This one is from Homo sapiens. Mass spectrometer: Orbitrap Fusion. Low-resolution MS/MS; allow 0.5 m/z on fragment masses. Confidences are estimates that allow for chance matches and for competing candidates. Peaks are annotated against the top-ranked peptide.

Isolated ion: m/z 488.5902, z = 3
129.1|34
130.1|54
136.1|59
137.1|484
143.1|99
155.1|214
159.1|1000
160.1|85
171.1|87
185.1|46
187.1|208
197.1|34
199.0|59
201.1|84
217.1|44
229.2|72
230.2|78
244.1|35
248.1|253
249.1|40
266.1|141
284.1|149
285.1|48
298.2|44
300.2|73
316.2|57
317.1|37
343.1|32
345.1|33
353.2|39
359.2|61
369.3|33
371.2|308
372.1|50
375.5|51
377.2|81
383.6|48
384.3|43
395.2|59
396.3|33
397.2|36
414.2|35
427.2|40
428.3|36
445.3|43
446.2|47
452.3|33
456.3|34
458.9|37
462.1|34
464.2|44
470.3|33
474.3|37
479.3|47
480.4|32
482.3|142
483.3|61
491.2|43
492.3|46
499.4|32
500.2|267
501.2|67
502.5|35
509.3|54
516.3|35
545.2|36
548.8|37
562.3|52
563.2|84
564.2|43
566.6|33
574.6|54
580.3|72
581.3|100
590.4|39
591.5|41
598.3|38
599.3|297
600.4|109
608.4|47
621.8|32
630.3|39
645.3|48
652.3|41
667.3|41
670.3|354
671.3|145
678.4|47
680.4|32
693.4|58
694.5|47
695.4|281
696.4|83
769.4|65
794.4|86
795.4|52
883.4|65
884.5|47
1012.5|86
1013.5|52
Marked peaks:
155.1	y1
284.1	y2
371.2	y3
500.2	y4
599.3	y5
670.3	y6
769.4	y7
883.4	y8
1012.5	y9
187.1	b2
316.2	b3
452.3	b4
581.3	b5
695.4	b6
794.4	b7
137.1	y1-H2O
266.1	y2-H2O
353.2	y3-H2O
482.3	y4-H2O
298.2	b3-H2O
563.2	b5-H2O
159.1	a2
372.1	y3 iso1
483.3	y4-H2O iso1
501.2	y4 iso1
600.4	y5 iso1
671.3	y6 iso1
696.4	b6 iso1
795.4	b7 iso1
884.5	y8 iso1
1013.5	y9 iso1
Suggested sequence: SVEK[+8.0142]ENVAVESEK[+8.0142]
Posterior probability: 0.99
Modified residues: a heavy SILAC label on K4 and a heavy SILAC label on K13; Chemical formula: C48[13C]12H102N12[15N]4O25; Theoretical neutral mass: 1462.7486 Da; Error: +0.1 ppm; Share of listed intensity explained: 60%; Cleavages seen: 11 of 12; Protein: Coiled-coil domain-containing protein 9 (CCDC9, Q9Y3X0); Residues: 60-72; Residues whose order the peaks leave open: S1-V2